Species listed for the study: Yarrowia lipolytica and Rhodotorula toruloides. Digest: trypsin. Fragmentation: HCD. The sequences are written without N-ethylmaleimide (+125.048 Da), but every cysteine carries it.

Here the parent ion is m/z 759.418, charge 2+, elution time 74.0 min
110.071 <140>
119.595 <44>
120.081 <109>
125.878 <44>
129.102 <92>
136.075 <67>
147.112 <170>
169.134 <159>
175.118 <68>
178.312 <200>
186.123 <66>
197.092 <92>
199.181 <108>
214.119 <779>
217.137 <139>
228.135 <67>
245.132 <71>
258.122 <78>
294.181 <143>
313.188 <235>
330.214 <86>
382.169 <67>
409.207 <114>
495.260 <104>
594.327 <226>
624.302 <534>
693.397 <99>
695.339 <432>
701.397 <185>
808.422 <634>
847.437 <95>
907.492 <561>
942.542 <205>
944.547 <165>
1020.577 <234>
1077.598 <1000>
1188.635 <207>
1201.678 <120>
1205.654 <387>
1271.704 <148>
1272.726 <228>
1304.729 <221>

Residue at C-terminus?
Lysine (K)

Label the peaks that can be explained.
120.081 (immonium F), 129.102 (y1-H2O), 147.112 (y1), 186.123 (a2), 197.092 (b2-NH3), 214.119 (b2), 228.135 (internal VQ), 294.181 (y2), 313.188 (b3), 409.207 (y3), 594.327 (b6-NH3), 624.302 (y6), 693.397 (b7-NH3), 695.339 (y7), 808.422 (y8), 907.492 (y9), 1020.577 (y10), 1077.598 (y11), 1188.635 (y12-NH3), 1205.654 (y12), 1304.729 (y13)

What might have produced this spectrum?
VNVQGLVLAGSADFK [99%]

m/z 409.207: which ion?
m/z 409.207 is identified as y3, representing the last 3 residues (DFK), charge 1+.

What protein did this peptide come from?
RHTO0S10e04896g1_1 (RHTO0S_10e04896g, A0A061B6S8, Rhodotorula toruloides), residues 217 to 231 (not unique: other genes encoding it, 3).

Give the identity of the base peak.
mz=1077.598; ion=y11; description=the last 11 residues (GLVLAGSADFK), charge 1+